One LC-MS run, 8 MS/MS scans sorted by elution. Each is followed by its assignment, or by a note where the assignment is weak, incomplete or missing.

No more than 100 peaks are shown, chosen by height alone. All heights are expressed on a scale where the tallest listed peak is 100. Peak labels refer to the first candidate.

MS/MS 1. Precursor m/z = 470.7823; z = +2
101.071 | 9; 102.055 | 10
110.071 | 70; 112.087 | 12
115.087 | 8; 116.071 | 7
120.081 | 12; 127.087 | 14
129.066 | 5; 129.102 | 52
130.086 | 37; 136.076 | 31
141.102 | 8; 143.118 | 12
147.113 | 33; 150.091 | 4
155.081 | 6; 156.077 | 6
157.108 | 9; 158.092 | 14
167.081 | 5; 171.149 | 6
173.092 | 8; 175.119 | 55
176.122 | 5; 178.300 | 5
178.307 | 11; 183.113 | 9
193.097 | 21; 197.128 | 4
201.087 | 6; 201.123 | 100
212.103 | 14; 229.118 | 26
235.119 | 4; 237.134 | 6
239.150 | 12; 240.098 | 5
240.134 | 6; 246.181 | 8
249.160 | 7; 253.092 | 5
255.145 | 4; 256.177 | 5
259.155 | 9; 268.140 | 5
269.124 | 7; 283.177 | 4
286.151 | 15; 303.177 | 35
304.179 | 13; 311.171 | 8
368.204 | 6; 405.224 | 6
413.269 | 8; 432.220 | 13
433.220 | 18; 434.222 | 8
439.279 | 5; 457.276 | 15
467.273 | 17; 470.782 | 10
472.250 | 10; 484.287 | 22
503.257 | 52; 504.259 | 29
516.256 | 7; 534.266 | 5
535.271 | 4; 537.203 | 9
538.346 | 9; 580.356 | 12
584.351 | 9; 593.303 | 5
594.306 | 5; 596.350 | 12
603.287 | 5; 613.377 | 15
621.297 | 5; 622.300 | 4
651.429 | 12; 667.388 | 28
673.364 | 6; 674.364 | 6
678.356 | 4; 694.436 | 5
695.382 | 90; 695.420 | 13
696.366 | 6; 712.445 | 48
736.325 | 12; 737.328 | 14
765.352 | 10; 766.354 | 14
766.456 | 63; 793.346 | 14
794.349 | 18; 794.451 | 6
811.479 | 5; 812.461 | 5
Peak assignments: 201.12 = a2 | 695.38 = b6 | 766.46 = a7 | 129.10 = y1-H2O | 712.45 = y6 | 130.09 = y1-NH3 | 147.11 = y1 | 667.39 = a6 | 229.12 = b2 | 484.29 = b4 | 467.27 = internal VRPN | 613.38 = y5 | 457.28 = y4 | 695.42 = y6-NH3 | 596.35 = y5-NH3 | 112.09 = imm(R-NH3) | 470.78 = precursor²⁺ | 413.27 = y7²⁺ | 311.17 = internal PNV | 246.18 = y2 | 794.45 = b7 | 368.20 = internal RPN | 678.36 = b6-NH3
Rank 1: DLVRPNVK (secure, 99%)
Bond coverage: 6 of 7
Protein's organism: Scylla paramamosain
Neutral mass: 939.550 Da
Order not shown by the fragments: P5-N6

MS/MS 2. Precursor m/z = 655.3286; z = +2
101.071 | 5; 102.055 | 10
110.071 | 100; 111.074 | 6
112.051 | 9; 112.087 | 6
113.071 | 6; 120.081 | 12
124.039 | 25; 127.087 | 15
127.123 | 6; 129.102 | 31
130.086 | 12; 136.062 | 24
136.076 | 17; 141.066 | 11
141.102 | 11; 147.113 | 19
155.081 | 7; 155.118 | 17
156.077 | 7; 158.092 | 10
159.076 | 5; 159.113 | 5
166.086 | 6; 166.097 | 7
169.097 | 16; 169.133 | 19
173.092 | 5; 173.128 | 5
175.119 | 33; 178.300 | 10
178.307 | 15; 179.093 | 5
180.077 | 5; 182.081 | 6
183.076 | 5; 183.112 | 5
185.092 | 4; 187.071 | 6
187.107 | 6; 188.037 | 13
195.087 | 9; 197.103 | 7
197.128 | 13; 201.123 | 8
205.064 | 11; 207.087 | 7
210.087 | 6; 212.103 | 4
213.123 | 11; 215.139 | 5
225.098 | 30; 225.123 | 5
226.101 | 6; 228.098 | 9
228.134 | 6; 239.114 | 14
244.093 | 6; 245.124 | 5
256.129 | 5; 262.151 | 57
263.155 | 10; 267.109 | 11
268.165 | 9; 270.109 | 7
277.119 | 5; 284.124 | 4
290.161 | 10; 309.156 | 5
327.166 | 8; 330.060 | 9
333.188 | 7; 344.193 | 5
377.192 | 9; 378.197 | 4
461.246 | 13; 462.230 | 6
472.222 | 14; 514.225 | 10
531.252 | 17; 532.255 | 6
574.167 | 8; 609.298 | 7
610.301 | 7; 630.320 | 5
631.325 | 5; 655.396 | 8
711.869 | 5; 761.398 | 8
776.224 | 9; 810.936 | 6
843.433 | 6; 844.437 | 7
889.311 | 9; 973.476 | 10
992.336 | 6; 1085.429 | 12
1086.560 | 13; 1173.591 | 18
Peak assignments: 110.07 = imm(H) | 262.15 = y2 | 175.12 = y1 | 225.10 = b2 | 531.25 = y5 | 263.16 = y2 iso1 | 158.09 = y1-NH3 | 102.06 = imm(E) | 514.23 = y5-NH3 | 761.40 = b7-H2O | 270.11 = internal PGD | 207.09 = b2-H2O | 197.10 = a2 | 532.26 = y5 iso1 | 843.43 = y8 | 112.09 = imm(R-NH3) | 226.10 = b2 iso1 | 111.07 = imm(H) iso1 | 630.32 = y6 | 245.12 = y2-NH3
Rank 1: HSIENVVPGDSR (secure, 99%)
Bond coverage: 6 of 11
Protein's organism: Scylla paramamosain
Neutral mass: 1308.643 Da
Order not shown by the fragments: H1-S2, I3-E4, N5-V6, P8-D10

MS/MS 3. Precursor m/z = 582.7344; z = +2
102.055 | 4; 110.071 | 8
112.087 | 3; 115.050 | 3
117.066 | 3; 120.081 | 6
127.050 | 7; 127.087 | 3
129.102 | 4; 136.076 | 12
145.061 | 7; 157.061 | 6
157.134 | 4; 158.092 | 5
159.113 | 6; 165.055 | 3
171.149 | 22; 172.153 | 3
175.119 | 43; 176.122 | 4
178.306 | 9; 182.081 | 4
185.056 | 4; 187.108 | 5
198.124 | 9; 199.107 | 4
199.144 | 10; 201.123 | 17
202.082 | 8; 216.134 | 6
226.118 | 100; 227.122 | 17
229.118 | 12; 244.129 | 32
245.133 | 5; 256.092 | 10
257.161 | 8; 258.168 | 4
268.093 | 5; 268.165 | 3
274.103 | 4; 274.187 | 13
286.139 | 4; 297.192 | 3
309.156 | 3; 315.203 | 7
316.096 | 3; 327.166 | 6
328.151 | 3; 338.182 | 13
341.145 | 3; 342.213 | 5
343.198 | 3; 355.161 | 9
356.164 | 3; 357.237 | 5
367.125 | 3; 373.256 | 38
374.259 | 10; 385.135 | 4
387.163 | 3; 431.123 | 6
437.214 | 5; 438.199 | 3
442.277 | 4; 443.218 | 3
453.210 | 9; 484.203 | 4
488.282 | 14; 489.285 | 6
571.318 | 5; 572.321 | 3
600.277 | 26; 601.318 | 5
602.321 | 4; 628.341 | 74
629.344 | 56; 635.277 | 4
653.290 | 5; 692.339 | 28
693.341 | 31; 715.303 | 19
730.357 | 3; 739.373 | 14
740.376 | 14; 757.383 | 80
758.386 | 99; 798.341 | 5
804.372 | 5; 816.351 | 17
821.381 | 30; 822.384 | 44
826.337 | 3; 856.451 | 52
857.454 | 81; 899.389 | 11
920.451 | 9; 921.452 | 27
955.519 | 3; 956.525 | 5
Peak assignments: 600.28 = y4 | 715.30 = y5 | 816.35 = y6 | 338.18 = y2 | 136.08 = imm(Y) | 899.39 = y7-CH4SO | 453.21 = y3 | 202.08 = b2 | 120.08 = imm(F) | 798.34 = y6-H2O | 182.08 = y1 | 185.06 = b2-NH3 | 112.09 = imm(R-NH3)
Rank 1: SNM[Oxidation]TDFDRY (probable, 90%)
Bond coverage: 7 of 8
Protein's organism: Scylla paramamosain
Neutral mass: 1163.454 Da
Order not shown by the fragments: S1-N2

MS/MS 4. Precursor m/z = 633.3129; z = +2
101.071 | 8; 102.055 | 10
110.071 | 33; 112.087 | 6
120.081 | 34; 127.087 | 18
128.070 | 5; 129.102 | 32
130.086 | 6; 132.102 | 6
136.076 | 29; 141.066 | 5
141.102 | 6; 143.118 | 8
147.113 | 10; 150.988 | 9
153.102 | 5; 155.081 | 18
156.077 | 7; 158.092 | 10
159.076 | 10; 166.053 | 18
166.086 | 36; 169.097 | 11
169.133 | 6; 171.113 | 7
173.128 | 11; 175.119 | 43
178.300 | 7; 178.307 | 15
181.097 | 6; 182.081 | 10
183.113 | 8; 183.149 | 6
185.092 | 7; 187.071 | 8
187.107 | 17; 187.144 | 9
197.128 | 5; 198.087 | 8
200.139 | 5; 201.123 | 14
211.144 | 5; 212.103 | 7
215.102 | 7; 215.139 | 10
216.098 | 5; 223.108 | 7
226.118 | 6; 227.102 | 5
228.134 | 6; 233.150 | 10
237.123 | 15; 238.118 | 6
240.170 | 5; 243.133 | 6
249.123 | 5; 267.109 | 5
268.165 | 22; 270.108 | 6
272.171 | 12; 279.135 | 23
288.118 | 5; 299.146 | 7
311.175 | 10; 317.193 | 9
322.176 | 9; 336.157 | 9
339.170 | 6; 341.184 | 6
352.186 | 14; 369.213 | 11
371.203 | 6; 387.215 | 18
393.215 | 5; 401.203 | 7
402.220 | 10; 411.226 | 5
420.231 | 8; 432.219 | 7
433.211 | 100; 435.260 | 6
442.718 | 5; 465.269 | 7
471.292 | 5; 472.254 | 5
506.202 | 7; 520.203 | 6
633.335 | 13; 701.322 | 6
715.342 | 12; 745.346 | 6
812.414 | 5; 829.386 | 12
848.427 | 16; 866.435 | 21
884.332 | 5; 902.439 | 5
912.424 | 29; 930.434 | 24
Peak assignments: 166.09 = y1 | 120.08 = imm(F) | 912.42 = b10-H2O | 930.43 = b10 | 866.44 = b10-CH4SO | 237.12 = y2 | 829.39 = b9 | 715.34 = b7 | 472.25 = b4 | 902.44 = a10
Rank 1: KPM[Oxidation]VGADGGTVAF (probable, 90%)
Bond coverage: 6 of 12
Protein's organism: Scylla paramamosain
Neutral mass: 1264.611 Da
Order not shown by the fragments: K1-V4, G5-D7

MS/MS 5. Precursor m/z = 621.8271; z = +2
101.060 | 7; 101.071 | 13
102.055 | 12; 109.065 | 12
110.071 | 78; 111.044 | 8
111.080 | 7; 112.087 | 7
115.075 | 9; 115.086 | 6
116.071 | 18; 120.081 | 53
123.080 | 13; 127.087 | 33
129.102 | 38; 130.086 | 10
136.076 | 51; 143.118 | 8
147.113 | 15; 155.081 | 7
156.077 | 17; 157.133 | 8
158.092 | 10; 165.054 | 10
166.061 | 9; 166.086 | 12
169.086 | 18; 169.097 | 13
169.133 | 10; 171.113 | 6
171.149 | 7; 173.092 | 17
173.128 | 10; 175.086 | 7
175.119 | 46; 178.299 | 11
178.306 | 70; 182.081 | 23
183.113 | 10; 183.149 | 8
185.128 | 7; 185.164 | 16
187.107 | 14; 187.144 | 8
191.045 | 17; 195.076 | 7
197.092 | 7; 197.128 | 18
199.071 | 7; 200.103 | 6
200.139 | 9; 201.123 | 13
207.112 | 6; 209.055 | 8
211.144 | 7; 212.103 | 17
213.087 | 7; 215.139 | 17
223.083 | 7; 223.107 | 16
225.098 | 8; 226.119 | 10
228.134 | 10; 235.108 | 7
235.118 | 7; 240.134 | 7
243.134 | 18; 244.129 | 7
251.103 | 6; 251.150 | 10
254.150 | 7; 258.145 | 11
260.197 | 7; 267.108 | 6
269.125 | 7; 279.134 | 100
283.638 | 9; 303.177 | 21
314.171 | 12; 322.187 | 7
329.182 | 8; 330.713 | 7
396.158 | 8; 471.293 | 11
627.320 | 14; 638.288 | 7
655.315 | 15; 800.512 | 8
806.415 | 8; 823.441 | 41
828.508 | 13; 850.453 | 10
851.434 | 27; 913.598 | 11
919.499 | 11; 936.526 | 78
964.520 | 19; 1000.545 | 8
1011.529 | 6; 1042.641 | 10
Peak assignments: 279.13 = y2 | 936.53 = a9 | 136.08 = imm(Y) | 823.44 = a8 | 851.43 = b8 | 182.08 = y1 | 964.52 = b9 | 655.32 = b6 | 627.32 = a6 | 283.64 = b5-H2O²⁺ | 112.09 = imm(R-NH3) | 638.29 = b6-NH3
Rank 1: RDNPTAPVLPY (uncertain, 55%)
Neutral mass: 1241.640 Da

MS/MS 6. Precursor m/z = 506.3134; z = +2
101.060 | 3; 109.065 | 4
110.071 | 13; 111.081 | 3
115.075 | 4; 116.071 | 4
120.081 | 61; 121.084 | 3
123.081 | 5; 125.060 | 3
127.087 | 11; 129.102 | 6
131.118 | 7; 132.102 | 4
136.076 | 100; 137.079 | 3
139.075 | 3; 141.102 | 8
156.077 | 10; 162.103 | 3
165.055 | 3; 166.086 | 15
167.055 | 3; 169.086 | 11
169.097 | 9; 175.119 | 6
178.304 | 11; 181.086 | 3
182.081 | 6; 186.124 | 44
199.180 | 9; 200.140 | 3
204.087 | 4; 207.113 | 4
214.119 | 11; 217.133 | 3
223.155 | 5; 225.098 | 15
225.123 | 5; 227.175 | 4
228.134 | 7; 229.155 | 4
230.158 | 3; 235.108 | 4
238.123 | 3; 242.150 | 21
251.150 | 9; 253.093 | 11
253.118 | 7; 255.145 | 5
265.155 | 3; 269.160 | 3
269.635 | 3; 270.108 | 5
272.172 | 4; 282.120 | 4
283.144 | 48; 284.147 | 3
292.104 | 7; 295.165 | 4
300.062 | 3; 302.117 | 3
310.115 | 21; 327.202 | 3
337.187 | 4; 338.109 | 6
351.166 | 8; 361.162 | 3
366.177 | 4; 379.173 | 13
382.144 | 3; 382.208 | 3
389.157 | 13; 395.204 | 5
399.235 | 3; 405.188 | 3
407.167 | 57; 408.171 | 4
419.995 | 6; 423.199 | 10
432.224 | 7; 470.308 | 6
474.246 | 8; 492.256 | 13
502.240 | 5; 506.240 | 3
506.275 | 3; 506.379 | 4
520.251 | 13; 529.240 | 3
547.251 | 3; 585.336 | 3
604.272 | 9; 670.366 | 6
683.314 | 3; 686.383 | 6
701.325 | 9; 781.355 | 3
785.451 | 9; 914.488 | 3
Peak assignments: 199.18 = a2 | 785.45 = y7 | 686.38 = y6 | 470.31 = y4 | 175.12 = y1 | 255.15 = y2-NH3 | 227.18 = b2 | 272.17 = y2 | 585.34 = y5
Rank 1: LIVTDVVPR (probable, 85%)
Bond coverage: 6 of 8
Protein's organism: Scylla paramamosain
Neutral mass: 1010.612 Da
Order not shown by the fragments: none

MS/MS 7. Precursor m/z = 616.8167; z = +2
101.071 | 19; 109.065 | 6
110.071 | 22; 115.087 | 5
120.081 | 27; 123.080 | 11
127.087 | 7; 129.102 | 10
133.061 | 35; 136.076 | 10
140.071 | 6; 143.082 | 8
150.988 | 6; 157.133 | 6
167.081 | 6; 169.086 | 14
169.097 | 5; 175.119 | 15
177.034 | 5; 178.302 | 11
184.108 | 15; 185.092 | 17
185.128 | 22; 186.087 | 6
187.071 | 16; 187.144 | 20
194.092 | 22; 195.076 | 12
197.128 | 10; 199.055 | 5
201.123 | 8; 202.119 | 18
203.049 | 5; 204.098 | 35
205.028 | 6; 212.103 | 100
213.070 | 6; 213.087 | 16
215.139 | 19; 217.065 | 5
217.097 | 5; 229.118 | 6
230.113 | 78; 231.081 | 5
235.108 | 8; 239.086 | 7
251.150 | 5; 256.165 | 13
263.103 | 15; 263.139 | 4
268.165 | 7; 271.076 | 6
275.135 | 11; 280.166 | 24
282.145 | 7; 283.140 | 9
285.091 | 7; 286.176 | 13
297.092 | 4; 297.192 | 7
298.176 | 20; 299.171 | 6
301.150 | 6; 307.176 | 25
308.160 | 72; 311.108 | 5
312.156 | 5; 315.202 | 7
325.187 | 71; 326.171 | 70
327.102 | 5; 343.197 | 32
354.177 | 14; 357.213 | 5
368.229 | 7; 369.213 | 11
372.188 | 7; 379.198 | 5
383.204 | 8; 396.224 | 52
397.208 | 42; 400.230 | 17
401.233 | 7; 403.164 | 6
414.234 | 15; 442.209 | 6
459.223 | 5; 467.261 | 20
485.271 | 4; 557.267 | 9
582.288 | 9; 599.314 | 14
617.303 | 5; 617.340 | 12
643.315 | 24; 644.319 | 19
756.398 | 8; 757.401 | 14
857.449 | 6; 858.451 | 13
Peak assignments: 120.08 = imm(F) | 643.32 = y7 | 644.32 = y7 iso1 | 400.23 = y4 | 175.12 = y1 | 263.10 = b2 | 383.20 = y4-NH3 | 235.11 = a2 | 756.40 = y8 | 401.23 = y4 iso1 | 857.45 = y9 | 459.22 = b4-H2O
Rank 1: FDITIGGEPAGR (probable, 90%)
Bond coverage: 6 of 11
Protein's organism: Scylla paramamosain
Neutral mass: 1231.619 Da
Order not shown by the fragments: F1-D2, G6-E8, P9-G11

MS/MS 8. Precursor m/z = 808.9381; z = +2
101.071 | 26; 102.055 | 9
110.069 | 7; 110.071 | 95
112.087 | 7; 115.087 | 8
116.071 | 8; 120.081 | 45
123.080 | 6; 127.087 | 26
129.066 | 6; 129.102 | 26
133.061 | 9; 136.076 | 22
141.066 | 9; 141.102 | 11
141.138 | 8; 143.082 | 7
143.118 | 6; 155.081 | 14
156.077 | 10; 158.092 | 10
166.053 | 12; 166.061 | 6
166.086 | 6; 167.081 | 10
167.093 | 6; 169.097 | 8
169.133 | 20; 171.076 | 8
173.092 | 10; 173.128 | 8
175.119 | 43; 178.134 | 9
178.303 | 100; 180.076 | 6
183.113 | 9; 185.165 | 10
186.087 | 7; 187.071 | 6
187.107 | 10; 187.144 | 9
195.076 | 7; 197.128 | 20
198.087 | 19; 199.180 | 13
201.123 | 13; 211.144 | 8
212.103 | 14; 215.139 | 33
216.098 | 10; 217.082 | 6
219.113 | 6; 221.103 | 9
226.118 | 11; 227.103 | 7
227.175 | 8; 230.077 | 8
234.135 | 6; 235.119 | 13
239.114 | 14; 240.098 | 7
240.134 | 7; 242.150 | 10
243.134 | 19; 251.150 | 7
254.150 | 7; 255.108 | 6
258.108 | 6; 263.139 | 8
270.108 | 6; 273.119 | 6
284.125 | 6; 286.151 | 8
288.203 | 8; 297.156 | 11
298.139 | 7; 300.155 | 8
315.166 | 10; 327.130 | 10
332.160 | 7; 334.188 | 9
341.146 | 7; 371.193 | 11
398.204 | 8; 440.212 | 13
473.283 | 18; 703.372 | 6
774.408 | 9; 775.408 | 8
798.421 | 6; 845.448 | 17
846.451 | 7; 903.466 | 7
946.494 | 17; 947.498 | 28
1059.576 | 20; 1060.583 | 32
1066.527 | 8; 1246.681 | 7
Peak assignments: 175.12 = y1 | 215.14 = a2 | 1060.58 = y10 iso1 | 947.50 = y9 iso1 | 101.07 = imm(Q) | 1059.58 = y10 | 243.13 = b2 | 473.28 = y4 | 845.45 = y8 | 946.49 = y9 | 440.21 = b4-H2O | 371.19 = b3 | 158.09 = y1-NH3 | 102.06 = imm(E) | 774.41 = y7 | 775.41 = y7 iso1 | 286.15 = y2-NH3 | 846.45 = y8 iso1 | 112.09 = imm(R-NH3) | 703.37 = y6
Rank 1: LEQSVITAATEGLQR isolated at M+1 (secure, 99%)
Bond coverage: 9 of 14
Protein's organism: Scylla paramamosain
Neutral mass: 1615.862 Da (M+1 peak)
Order not shown by the fragments: L1-E2, S4-V5, T10-E11, G12-Q14

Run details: Source species: Scylla paramamosain. Gill proteins extracted with 8 M urea and sonication, cleaned up, separated by SDS-PAGE in five fractions, in-gel trypsin digestion, fractions pooled; C18 nanoLC with 194 min gradient on Orbitrap Fusion Lumos, DDA HCD; MaxQuant LFQ. Protein digestion was performed with trypsin. The instrument in this experiment was Orbitrap Fusion Lumos; ions were fragmented by HCD.